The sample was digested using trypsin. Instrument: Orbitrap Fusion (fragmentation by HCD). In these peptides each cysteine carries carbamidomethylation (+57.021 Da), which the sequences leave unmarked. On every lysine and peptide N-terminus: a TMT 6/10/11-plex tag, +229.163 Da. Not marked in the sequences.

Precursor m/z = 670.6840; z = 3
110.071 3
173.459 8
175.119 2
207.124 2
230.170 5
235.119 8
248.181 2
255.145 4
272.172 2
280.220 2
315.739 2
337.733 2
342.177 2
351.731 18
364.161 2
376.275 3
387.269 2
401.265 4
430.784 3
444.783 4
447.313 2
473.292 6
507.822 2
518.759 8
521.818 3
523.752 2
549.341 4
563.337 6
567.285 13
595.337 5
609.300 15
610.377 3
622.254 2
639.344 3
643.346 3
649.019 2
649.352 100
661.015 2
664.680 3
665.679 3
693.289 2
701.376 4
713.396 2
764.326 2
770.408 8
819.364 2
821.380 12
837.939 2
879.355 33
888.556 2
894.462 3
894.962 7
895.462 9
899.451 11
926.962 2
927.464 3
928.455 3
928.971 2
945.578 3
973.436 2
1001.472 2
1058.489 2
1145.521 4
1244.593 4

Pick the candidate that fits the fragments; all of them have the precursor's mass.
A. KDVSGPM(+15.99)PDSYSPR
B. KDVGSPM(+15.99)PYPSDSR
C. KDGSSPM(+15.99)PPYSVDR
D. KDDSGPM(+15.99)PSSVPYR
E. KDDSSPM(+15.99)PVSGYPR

KDVSGPM(+15.99)PDSYSPR, choice A. Series b and y, matched ions: 13 for A, 8 for B, 2 for C, 2 for D and 3 for E.

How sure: near certain, 99%
Assigned peaks: 175.119 y(1); 230.170 tag ion; 255.145 y(2)-NH3; 272.172 y(2); 342.177 y(3)-NH3; 351.731 b(2)²⁺; 401.265 b(3)²⁺; 444.783 b(4)²⁺; 473.292 b(5)²⁺; 521.818 b(6)²⁺; 595.337 b(7)²⁺; 609.300 y(5); 649.352 p-CH4SO³⁺; 664.680 p-H2O³⁺; 701.376 b(9)²⁺; 821.380 y(7); 888.556 b(4); 945.578 b(5); 1001.472 y(9)-CH4SO; 1058.489 y(10)-CH4SO; 1145.521 y(11)-CH4SO; 1244.593 y(12)-CH4SO